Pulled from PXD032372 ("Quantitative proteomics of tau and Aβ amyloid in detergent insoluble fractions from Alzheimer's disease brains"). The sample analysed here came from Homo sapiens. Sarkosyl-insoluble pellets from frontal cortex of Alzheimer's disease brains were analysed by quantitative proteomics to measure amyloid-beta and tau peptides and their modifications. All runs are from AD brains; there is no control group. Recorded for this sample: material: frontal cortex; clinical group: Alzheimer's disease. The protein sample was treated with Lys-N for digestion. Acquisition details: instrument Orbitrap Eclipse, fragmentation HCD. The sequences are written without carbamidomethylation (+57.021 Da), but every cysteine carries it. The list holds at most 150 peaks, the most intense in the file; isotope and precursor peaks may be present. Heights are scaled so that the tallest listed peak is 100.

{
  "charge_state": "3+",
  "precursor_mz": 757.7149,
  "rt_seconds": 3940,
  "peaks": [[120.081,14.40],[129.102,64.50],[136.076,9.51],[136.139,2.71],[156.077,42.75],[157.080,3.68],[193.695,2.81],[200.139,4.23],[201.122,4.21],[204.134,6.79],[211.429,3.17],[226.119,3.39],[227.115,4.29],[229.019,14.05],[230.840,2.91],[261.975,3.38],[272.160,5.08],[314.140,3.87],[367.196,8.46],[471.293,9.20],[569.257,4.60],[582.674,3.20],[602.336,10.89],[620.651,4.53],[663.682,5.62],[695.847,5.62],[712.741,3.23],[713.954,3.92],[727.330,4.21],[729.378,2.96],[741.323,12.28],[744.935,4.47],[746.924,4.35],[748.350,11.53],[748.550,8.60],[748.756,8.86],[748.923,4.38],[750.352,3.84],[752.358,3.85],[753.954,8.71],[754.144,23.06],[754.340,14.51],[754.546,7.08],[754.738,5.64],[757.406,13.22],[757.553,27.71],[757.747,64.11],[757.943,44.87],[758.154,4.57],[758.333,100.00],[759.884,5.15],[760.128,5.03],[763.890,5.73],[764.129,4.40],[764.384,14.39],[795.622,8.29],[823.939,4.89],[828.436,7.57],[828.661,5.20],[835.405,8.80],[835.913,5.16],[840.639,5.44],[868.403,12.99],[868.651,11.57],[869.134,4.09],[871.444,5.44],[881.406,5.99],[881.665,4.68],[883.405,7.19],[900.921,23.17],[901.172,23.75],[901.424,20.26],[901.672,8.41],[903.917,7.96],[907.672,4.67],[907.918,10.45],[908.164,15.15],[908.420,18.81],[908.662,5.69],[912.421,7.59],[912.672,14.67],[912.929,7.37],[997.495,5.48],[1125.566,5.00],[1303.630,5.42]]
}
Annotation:
204.134: y(2) +KG
367.196: y(3) +Y
569.257: y(5) +SD
997.495: y(9)
1125.566: y(10) +K
729.378: y(13)^2 +GQF
835.405: y(15)^2 +PD
900.921: y(16)^2 +M
200.139: b(2) +KA
471.293: b(5) +TAV
602.336: b(6) +M
871.444: b(9) +PDG
752.358: y(7)-17
120.081: imm F
136.076: imm Y
835.913: y(15)^2 iso1
901.424: y(16)^2 iso1
Shortlist:
1. KATAVMPDGQFKDISLSDYKG (near certain, 99%)
Modifications: none | Backbone bonds with an ion: 10 of 20 | Taxon: Homo sapiens | Neutral mass: 2270.123 Da | Order not fixed by the main ion series: K1-A2, T3-V5, P7-D8, Q10-F11, D13-L16, S17-D18, K20-G21